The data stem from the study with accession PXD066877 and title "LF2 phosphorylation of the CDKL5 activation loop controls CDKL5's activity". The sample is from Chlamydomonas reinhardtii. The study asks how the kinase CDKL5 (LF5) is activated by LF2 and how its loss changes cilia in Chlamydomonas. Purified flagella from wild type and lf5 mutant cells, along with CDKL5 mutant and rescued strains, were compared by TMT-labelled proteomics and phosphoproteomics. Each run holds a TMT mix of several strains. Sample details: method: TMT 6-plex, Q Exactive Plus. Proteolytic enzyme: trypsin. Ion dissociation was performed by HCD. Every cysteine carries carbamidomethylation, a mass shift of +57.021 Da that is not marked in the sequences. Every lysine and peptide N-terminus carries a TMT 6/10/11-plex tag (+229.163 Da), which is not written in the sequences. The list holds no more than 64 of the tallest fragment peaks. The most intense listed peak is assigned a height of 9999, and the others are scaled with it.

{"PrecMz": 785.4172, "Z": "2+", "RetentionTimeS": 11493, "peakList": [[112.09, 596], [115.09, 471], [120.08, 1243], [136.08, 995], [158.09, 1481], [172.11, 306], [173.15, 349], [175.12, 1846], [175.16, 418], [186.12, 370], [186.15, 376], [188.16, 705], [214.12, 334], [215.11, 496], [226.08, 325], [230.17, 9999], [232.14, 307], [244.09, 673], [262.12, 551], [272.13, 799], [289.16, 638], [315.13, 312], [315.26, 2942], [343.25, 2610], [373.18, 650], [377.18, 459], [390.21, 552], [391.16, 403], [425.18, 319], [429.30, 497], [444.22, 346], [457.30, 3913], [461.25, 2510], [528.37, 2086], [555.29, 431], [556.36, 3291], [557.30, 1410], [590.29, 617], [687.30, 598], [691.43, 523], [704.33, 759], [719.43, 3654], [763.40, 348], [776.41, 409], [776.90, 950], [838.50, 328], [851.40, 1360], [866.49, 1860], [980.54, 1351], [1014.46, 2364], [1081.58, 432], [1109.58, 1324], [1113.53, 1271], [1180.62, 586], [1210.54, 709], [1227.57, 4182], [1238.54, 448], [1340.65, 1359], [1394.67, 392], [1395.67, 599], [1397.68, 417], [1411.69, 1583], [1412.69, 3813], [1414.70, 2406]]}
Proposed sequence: INVYFNEATGGR (very high)
PTMs: only the fixed ones; Calculated monoisotopic mass: 1568.8150 Da; Precursor error: +3.1 ppm; Matched intensity: 80%; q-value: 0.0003; Protein: Tubulin beta-1/beta-2 chain (TUBB1, P04690); Protein's organism: Chlamydomonas reinhardtii; Residues whose order the peaks leave open: none
Fragment annotation: 112.09 immonium R-NH3; 120.08 immonium F; 136.08 immonium Y; 158.09 y1-NH3; 175.12 y1; 186.12 int(NV-CO); 214.12 int(NV); 215.11 y2-NH3; 226.08 int(NE-H2O); 230.17 intact tag; 232.14 y2; 244.09 int(NE); 262.12 int(FN); 272.13 y3-NH3; 289.16 y3; 315.13 int(NEA); 315.26 a1; 343.25 b1; 373.18 y4-NH3; 377.18 int(NVY); 390.21 y4; 391.16 int(FNE); 425.18 int(YFN); 429.30 a2; 444.22 y5-NH3; 457.30 b2; 461.25 y5; 528.37 a3; 556.36 b3; 590.29 y6; 687.30 y7-NH3; 691.43 a4; 704.33 y7; 719.43 b4; 776.41 parent-H2O++; 776.90 parent-NH3++; 838.50 a5; 851.40 y8; 866.49 b5; 980.54 b6; 1014.46 y9; 1081.58 a7; 1109.58 b7; 1113.53 y10; 1180.62 b8; 1210.54 y11-NH3; 1227.57 y11